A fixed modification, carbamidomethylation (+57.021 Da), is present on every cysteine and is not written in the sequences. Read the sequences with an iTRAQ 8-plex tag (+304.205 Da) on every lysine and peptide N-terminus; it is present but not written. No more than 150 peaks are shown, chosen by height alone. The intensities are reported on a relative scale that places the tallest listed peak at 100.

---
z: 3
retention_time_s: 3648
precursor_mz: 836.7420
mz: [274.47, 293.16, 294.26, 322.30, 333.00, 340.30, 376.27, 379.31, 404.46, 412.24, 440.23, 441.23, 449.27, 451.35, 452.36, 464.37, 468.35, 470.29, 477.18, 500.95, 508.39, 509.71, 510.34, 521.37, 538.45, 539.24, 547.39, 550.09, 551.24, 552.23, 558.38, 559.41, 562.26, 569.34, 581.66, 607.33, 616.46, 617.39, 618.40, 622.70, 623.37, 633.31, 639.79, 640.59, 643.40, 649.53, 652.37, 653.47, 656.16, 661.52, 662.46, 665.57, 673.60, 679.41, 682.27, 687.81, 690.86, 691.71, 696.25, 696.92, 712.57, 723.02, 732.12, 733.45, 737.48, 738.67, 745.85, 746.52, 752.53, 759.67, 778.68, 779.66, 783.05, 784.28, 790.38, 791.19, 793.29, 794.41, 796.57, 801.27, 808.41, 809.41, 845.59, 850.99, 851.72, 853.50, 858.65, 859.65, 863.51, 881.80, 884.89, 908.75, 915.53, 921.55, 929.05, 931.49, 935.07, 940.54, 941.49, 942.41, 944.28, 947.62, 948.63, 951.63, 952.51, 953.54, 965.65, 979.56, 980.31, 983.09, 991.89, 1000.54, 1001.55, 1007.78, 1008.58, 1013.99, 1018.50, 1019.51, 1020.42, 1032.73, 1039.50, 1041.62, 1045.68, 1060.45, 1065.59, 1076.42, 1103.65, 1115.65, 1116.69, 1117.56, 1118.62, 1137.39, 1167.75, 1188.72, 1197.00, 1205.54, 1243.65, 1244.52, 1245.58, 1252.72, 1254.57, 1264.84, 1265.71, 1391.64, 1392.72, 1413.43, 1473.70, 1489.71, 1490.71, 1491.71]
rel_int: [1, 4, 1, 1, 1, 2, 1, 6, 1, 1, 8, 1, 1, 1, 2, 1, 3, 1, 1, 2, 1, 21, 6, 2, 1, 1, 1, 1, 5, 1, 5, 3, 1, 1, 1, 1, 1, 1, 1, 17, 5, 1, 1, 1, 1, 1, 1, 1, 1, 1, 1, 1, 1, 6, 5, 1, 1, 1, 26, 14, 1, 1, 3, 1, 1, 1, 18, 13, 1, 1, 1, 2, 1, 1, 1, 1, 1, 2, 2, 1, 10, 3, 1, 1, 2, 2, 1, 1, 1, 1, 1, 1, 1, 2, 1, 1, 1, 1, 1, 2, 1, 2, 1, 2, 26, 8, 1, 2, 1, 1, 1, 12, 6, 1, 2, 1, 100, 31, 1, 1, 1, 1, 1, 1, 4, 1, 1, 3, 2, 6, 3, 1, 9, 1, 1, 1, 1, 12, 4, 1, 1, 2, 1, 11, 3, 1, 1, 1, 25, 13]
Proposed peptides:
1. FCP(ox)AGVYEFVPLEQGDGFR, probability 0.70
2. something else, probability 0.30
Fragment annotation:
- y3, 379.31
- y5, 551.24
- y6, 679.41
- y7, 808.41
- y8, 921.55
- y9, 1018.50
- y9²⁺, 509.71
- y10, 1117.56
- b1, 452.36
- b6, 952.51
- b7, 1115.65
- b7²⁺, 558.38
- b8, 1244.52
- b9, 1391.64
- b9²⁺, 696.25
- b10, 1490.71
- b10²⁺, 745.85
- b11²⁺, 794.41
- b14²⁺, 979.56
- b16²⁺, 1065.59
- b18²⁺, 1167.75
- y9-H2O, 1000.54
- y5+i, 552.23
- y7+i, 809.41
- b6+i, 953.54
- y9-H2O+i, 1001.55
- y9+i, 1019.51
- b7+i, 1116.69
- y10+i, 1118.62
- b8+i, 1245.58
- b9+i, 1392.72
- b10+i, 1491.71

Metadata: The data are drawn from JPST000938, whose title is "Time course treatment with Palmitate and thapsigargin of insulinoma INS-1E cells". Sample from Rattus rattus. Digestion of the proteins employed trypsin. Fragmentation: CID; instrument: LTQ Orbitrap Velos. Fragments were measured at unit resolution, so match them within 0.5 m/z.